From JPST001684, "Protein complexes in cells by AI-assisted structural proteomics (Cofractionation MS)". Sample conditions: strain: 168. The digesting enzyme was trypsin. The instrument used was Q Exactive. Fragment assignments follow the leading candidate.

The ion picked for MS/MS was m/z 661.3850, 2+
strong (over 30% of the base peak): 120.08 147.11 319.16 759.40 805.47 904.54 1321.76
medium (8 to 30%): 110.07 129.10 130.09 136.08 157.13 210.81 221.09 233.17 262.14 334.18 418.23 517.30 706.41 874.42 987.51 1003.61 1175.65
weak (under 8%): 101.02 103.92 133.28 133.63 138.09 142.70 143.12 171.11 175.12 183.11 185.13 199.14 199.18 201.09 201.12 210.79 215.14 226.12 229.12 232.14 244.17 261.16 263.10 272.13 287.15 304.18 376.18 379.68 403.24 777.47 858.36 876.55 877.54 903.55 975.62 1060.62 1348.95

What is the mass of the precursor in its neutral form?
Neutral mass: 1320.755 Da; formula: (m/z − 1.00728) × 2.

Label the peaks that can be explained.
147.11 is y1 | 262.14 is y2 | 319.16 is y3 | 418.23 is y4 | 517.30 is y5 | 304.18 is b2 | 706.41 is b6 | 805.47 is b7 | 403.24 is b7++ | 904.54 is b8 | 1003.61 is b9 | 1060.62 is b10 | 1175.65 is b11 | 129.10 is y1-H2O | 130.09 is y1-NH3 | 287.15 is b2-NH3 | 777.47 is a7 | 876.55 is a8 | 975.62 is a9 | 1321.76 is precursor | 157.13 is int. AL-CO | 185.13 is int. AL | 199.14 is int. VV | 272.13 is int. VGD | 120.08 is imm(F)

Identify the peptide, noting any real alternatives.
- FRFAALVVVGDK, confident

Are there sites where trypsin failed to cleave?
1 left uncut: after R2.

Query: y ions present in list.
y1, y2, y3, y4 and y5.

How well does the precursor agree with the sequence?
The calculated m/z comes out at 661.3850, for an error of 0.0 ppm.